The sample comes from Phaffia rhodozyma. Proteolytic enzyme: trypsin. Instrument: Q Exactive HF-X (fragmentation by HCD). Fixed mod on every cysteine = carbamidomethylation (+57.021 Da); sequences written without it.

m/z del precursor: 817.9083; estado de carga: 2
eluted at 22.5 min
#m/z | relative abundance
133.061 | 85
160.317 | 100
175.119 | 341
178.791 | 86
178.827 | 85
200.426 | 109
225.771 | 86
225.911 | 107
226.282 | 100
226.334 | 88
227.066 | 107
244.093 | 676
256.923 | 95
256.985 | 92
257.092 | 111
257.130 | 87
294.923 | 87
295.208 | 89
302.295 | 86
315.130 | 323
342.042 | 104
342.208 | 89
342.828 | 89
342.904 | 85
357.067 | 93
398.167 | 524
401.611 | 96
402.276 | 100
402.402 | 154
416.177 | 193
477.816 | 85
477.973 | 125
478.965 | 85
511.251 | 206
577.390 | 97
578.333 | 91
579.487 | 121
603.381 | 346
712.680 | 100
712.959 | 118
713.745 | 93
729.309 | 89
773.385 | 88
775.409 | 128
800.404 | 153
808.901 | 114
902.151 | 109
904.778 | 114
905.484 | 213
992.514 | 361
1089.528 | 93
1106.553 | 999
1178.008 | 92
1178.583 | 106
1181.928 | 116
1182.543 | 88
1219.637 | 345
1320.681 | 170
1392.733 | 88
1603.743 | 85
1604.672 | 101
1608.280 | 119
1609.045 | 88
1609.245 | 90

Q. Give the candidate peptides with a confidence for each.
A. DQATINSSGSK(gg)SGLR (prob. 99%)

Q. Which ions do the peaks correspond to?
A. 175.119 = y1; 905.484 = y8; 992.514 = y9; 1106.553 = y10; 1219.637 = y11; 1320.681 = y12; 244.093 = b2; 315.130 = b3; 416.177 = b4; 1089.528 = y10-NH3; 227.066 = b2-NH3; 398.167 = b4-H2O; 511.251 = b5-H2O; 808.901 = prec-H2O 2+

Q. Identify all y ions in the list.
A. y1, y8, y9, y10, y11 and y12.

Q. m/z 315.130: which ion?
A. The peak at m/z 315.130 is assigned to b3, which represents the first 3 residues (DQA), charge 1+.

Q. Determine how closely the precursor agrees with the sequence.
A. With a calculated m/z of 817.9083, the error comes to 0.0 ppm.

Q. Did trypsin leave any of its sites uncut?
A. The peptide contains none.